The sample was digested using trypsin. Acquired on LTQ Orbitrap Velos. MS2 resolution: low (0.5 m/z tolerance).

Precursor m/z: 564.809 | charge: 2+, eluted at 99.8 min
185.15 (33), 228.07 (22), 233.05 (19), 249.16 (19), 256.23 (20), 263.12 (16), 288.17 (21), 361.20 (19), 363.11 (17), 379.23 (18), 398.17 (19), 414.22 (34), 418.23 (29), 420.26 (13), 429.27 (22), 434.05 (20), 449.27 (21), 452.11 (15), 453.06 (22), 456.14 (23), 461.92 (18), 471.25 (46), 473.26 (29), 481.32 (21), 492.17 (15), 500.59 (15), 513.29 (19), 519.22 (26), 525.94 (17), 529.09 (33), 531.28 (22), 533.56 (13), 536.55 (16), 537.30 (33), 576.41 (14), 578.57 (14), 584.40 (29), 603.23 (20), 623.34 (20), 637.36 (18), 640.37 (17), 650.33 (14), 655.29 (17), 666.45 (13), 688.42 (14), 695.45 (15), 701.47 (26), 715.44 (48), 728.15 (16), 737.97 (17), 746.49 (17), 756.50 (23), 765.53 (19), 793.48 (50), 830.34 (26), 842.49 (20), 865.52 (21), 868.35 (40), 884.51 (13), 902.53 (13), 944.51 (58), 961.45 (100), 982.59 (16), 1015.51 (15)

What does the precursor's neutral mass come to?
In daltons, 1127.603, from (m/z − 1.00728) × 2.

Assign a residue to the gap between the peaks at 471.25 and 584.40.
The spacing comes out at 113.15. That corresponds to leucine or isoleucine (L/I), residue mass 113.08.

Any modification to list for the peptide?
Nope.

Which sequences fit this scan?
IANDMLGGPLK (very strong)

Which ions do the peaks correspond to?
185.15 is b2, 414.22 is b4 or y4, 471.25 is y5, 584.40 is y6, 640.37 is b6-H2O, 715.44 is y7, 830.34 is y8, 944.51 is y9, 982.59 is b10, 1015.51 is y10

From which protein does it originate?
SNAP protein, putative (CGC21_29045, A0A3S7WW84), residues 172 to 182; the same sequence is also encoded elsewhere (other genes: 1).